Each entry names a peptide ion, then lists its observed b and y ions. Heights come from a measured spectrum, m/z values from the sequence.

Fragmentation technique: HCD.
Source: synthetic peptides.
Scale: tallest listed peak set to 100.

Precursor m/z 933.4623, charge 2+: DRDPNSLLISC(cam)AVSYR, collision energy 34
{175.1190, 46.3%} <y1+>,{272.1353, 27.1%} <b2+>,{338.1823, 3.9%} <y2+>,{387.1623, 71.4%} <b3+>,{425.2143, 5.7%} <y3+>,{595.3198, 4.7%} <y5+>,{755.3505, 3.8%} <y6+>,{798.3741, 6.3%} <b7+>
{842.3825, 37.6%} <y7+>,{875.9489, 100.0%} <y15++>,{911.4581, 22.9%} <b8+>,{955.4666, 36.4%} <y8+>,{1024.5422, 12.1%} <b9+>,{1068.5507, 33.6%} <y9+>,{1111.5742, 4.7%} <b10+>,{1181.6348, 16.1%} <y10+>
{1268.6667, 13.3%} <y11+>,{1342.6420, 5.7%} <b12+>,{1479.7625, 78.8%} <y13+>,{1594.7894, 4.3%} <y14+>

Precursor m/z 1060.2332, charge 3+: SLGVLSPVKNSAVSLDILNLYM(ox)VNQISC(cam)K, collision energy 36
{147.1128, 21.9%} <y1+>,{201.1234, 72.5%} <b2+>,{258.1448, 74.9%} <b3+>,{307.1435, 47.8%} <y2+>,{357.2133, 42.0%} <b4+>,{394.1755, 100.0%} <y3+>,{470.2973, 20.5%} <b5+>,{507.2596, 36.3%} <y4+>
{541.8138, 10.0%} <b11++>,{557.3293, 11.5%} <b6+>,{577.3324, 5.1%} <b12++>,{626.8666, 8.6%} <b13++>,{635.3181, 15.2%} <y5+>,{636.3098, 4.0%} <y10++>,{749.3610, 49.8%} <y6+>,{753.4505, 4.0%} <b8+>
{784.4381, 17.5%} <b16++>,{848.4294, 29.4%} <y7+>,{897.5222, 8.9%} <b18++>,{954.5436, 4.0%} <b19++>,{1011.0857, 4.5%} <b20++>,{1082.6205, 8.0%} <b11+>,{1153.6576, 30.7%} <b12+>,{1158.5282, 23.7%} <y9+>
{1213.6245, 4.1%} <y21++>,{1252.7260, 23.7%} <b13+>,{1271.6123, 4.0%} <y10+>,{1339.7579, 4.6%} <b14+>,{1385.6552, 6.7%} <y11+>,{1567.8690, 14.5%} <b16+>

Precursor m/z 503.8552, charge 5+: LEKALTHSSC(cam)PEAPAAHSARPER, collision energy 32
{175.1190, 5.6%} <y1+>,{243.1339, 4.9%} <b2+>,{284.8193, 1.1%} <y7+++>,{308.4984, 1.0%} <y8+++>,{358.1959, 3.0%} <y6++>,{364.5284, 33.2%} <y10+++>,{371.2289, 0.7%} <b3+>,{388.2074, 1.4%} <y11+++>
{397.2320, 1.0%} <b7++>,{401.2143, 1.9%} <y3+>,{426.7254, 6.7%} <y7++>,{440.7480, 0.7%} <b8++>,{442.2660, 1.0%} <b4+>,{451.8871, 1.2%} <b12+++>,{462.2439, 17.2%} <y8++>,{463.5725, 3.5%} <y13+++>
{484.2640, 2.0%} <b9++>,{497.7625, 31.0%} <y9++>,{546.2889, 100.0%} <y10++>,{555.2751, 8.7%} <b16+++>,{555.3501, 1.1%} <b5+>,{564.2793, 33.0%} <b10++>,{581.8074, 20.0%} <y11++>,{612.8057, 1.9%} <b11++>
{646.3287, 3.0%} <y12++>,{654.3063, 0.9%} <y18+++>,{677.3270, 9.8%} <b12++>,{694.8551, 6.4%} <y13++>,{712.8456, 3.0%} <b13++>,{1127.5514, 2.1%} <b10+>

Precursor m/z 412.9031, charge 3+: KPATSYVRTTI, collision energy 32
{132.1019, 28.9%} <y1+>,{226.1550, 14.7%} <b2+>,{233.1496, 6.2%} <y2+>,{297.1921, 9.3%} <b3+>,{334.1973, 1.9%} <y3+>,{398.2398, 12.4%} <b4+>,{452.2560, 7.7%} <b8++>,{485.2718, 46.2%} <b5+>
{490.2984, 80.7%} <y4+>,{502.7798, 4.2%} <b9++>,{553.3036, 9.0%} <b10++>,{589.3668, 100.0%} <y5+>,{648.3351, 25.1%} <b6+>,{747.4036, 3.6%} <b7+>,{752.4301, 23.6%} <y6+>,{839.4622, 5.3%} <y7+>

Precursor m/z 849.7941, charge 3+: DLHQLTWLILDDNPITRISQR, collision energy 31
{175.1190, 7.3%} <y1+>,{229.1183, 2.2%} <b2+>,{366.1772, 87.4%} <b3+>,{390.2096, 2.9%} <y3+>,{485.7932, 4.0%} <y8++>,{494.2358, 56.3%} <b4+>,{503.2936, 2.1%} <y4+>,{542.8147, 71.5%} <y9++>
{600.3282, 39.6%} <y10++>,{607.3198, 31.7%} <b5+>,{657.8417, 7.0%} <y11++>,{708.3675, 13.8%} <b6+>,{714.3837, 15.2%} <y12++>,{760.4424, 1.5%} <y6+>,{770.9257, 22.1%} <y13++>,{827.4678, 31.9%} <y14++>
{894.4468, 4.4%} <b7+>,{920.5074, 44.0%} <y15++>,{970.5792, 2.4%} <y8+>,{971.0312, 100.0%} <y16++>,{1007.5309, 7.7%} <b8+>,{1027.5732, 97.4%} <y17++>,{1084.6222, 8.8%} <y9+>,{1091.6025, 94.6%} <y18++>
{1120.6150, 4.6%} <b9+>,{1160.1321, 6.6%} <y19++>,{1199.6492, 3.0%} <y10+>,{1348.7260, 1.8%} <b11+>,{1463.7529, 2.3%} <b12+>

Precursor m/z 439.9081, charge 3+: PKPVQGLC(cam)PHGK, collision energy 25
{147.1128, 1.1%} <y1+>,{204.1343, 4.8%} <y2+>,{211.6417, 0.3%} <b4++>,{219.6266, 1.5%} <y4++>,{226.1550, 24.1%} <b2+>,{275.6710, 1.2%} <b5++>,{299.6419, 2.7%} <y5++>,{304.1818, 0.6%} <b6++>
{341.1932, 5.5%} <y3+>,{356.1840, 1.8%} <y6++>,{360.7238, 2.0%} <b7++>,{384.6947, 3.0%} <y7++>,{422.2762, 1.1%} <b4+>,{438.2459, 18.4%} <y4+>,{440.7391, 1.3%} <b8++>,{448.7240, 4.6%} <y8++>
{498.2582, 2.8%} <y9++>,{546.7845, 100.0%} <y10++>,{550.3348, 1.0%} <b5+>,{557.7949, 2.2%} <b10++>,{586.3057, 0.7%} <b11++>,{598.2766, 16.5%} <y5+>,{607.3562, 2.4%} <b6+>,{610.8320, 11.0%} <y11++>
{711.3607, 3.0%} <y6+>,{720.4403, 2.2%} <b7+>,{768.3821, 18.2%} <y7+>,{896.4407, 8.4%} <y8+>,{995.5091, 1.7%} <y9+>